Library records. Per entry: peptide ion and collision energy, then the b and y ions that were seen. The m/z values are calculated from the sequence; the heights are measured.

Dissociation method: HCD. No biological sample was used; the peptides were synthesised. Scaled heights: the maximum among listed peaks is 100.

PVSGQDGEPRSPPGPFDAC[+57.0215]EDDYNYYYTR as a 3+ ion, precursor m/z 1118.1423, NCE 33
175.119 39 y1
197.128 100 b2
276.167 19 y2
284.160 51 b3
341.182 12 b4
439.230 29 y3
469.241 11 b5
584.267 27 b6
602.293 40 y4
681.326 8 b14^2
729.852 7 b15^2
765.357 37 y5
770.332 26 b8
803.386 8 b16^2
860.900 24 b17^2
879.400 35 y6
1023.485 21 b10
1042.463 80 y7
1110.517 22 b11
1121.955 24 y18^2
1157.490 55 y8
1272.517 43 y9
1292.048 65 y21^2
1361.644 10 b14
1385.080 29 y23^2
1401.559 33 y10
1561.590 25 y11
1578.649 28 y27^2
1632.627 35 y12

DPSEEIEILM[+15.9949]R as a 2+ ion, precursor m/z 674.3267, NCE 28
175.119 20 y1
213.087 43 b2
300.119 43 b3
322.154 17 y2
429.162 30 b4
435.238 41 y3
548.323 41 y4
558.204 64 b5
568.287 2 y9^2
616.813 31 y10^2
671.288 25 b6
677.365 100 y5
790.449 74 y6
800.331 15 b7
913.415 9 b8
919.492 76 y7
1026.499 3 b9
1048.534 37 y8
1135.566 43 y9

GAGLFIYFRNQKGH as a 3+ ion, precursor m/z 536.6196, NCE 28
129.066 16 b2
156.077 13 y1
186.087 17 b3
213.098 11 y2
299.171 9 b4
341.193 2 y3
370.202 1 y6^2
443.736 5 y7^2
446.240 4 b5
469.252 1 y4
513.282 1 b9^2
525.267 29 y8^2
559.324 1 b6
581.809 41 y9^2
583.295 1 y5
655.344 100 y10^2
711.886 7 y11^2
722.387 1 b7
726.891 1 b13^2
739.396 1 y6
740.396 48 y12^2
775.915 1 y13^2
886.464 2 y7
1049.528 2 y8
1139.600 1 b10
1162.612 1 y9

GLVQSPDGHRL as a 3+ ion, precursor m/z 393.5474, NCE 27
132.102 3 y1
171.113 43 b2
213.135 3 y3^2
241.645 12 y4^2
270.181 9 b3
288.203 6 y2
299.159 3 y5^2
347.685 70 y6^2
391.201 79 y7^2
425.262 6 y3
446.220 73 b9^2
455.230 23 y8^2
482.283 44 y4
504.765 40 y9^2
597.310 25 y5
694.363 100 y6
781.395 92 y7
909.454 4 y8

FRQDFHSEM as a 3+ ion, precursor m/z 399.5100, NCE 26
150.058 79 y1
304.177 5 b2
416.198 53 b6^2
459.714 54 b7^2
524.236 100 b8^2
525.227 13 y8^2
547.262 55 b4
694.331 29 b5
831.390 6 b6

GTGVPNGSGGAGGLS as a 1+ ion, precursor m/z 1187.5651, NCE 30
315.166 4 b4
518.257 5 y7
662.310 9 y9
855.396 19 b11
873.406 100 y11
1082.522 3 b14

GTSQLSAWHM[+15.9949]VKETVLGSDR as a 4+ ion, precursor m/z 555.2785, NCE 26
159.076 25 b2
175.119 11 y1
274.145 14 y5^2
290.146 2 y2
377.178 3 y3
434.199 63 y4
487.251 2 b5
502.772 4 y9^2
525.265 3 y13^3
547.283 54 y5
577.954 40 y15^3
615.649 57 y16^3
646.352 9 y6
658.335 23 y17^3
687.346 100 y18^3
694.354 14 y12^2
747.400 7 y7
787.393 13 y13^2
822.912 7 y14^2
836.412 4 b15^2
866.428 22 y15^2
876.442 3 y8
922.970 13 y16^2

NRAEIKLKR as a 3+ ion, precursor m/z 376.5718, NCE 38
175.119 73 y1
208.653 2 y3^2
271.151 19 b2
272.700 6 y4^2
303.214 30 y2
342.188 13 b3
416.298 71 y3
471.231 100 b4
477.298 4 b8^2
544.393 33 y4
584.315 11 b5
657.477 3 y5
712.410 6 b6

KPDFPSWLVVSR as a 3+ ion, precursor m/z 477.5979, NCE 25
175.119 8 y1
230.648 10 y4^2
262.151 14 y2
287.190 7 y5^2
361.219 64 y3
429.711 6 b7^2
460.288 100 y4
486.253 4 b8^2
488.250 13 b4
573.372 41 y5
672.335 31 b6
759.451 9 y6
858.414 65 b7
971.499 17 b8

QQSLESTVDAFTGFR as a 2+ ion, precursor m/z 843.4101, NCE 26
175.119 7 y1
257.124 38 b2
322.187 1 y2
344.156 12 b3
379.209 17 y3
457.241 7 b4
480.257 26 y4
586.283 9 b5
615.293 1 y11^2
627.325 26 y5
671.836 1 y12^2
698.362 27 y6
715.352 1 y13^2
779.381 4 y14^2
813.389 69 y7
873.431 2 b8
912.457 40 y8
988.458 4 b9
1013.505 43 y9
1100.537 100 y10
1229.580 60 y11
1342.664 15 y12
1429.696 45 y13

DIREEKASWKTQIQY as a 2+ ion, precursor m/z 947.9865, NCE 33
182.081 10 y1
229.118 8 b2
310.140 45 y2
385.219 24 b3
423.224 20 y3
514.262 15 b4
551.282 9 y4
622.325 61 b10^2
643.305 35 b5
652.330 7 y5
672.849 33 b11^2
736.878 95 b12^2
771.400 49 b6
780.425 34 y6
793.420 100 b13^2
842.437 26 b7
857.450 39 b14^2
890.473 32 y14^2
929.469 22 b8
1053.536 6 y8
1115.548 29 b9
1243.643 51 b10
1344.691 5 b11
1472.749 6 b12

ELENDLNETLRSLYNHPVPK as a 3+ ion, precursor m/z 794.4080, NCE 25
147.113 5 y1
243.134 45 b2
244.166 40 y2
372.177 12 b3
427.730 4 y7^2
440.287 14 y4
486.219 3 b4
577.346 3 y5
601.246 5 b5
605.838 13 y10^2
662.380 8 y11^2
664.328 2 b11^2
691.389 7 y6
707.844 3 b12^2
712.904 23 y12^2
777.425 37 y13^2
834.447 64 y14^2
854.452 24 y7
890.989 52 y15^2
948.502 42 y16^2
971.469 4 b16^2
1005.524 73 y17^2
1054.568 3 y9
1069.529 11 b18^2
1070.045 100 y18^2
1126.587 3 y19^2

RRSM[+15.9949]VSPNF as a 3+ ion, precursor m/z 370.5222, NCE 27
166.086 15 y1
200.624 1 b3^2
274.142 3 b4^2
280.129 1 y2
323.676 10 b5^2
367.192 100 b6^2
415.719 1 b7^2
472.740 31 b8^2
646.345 1 b5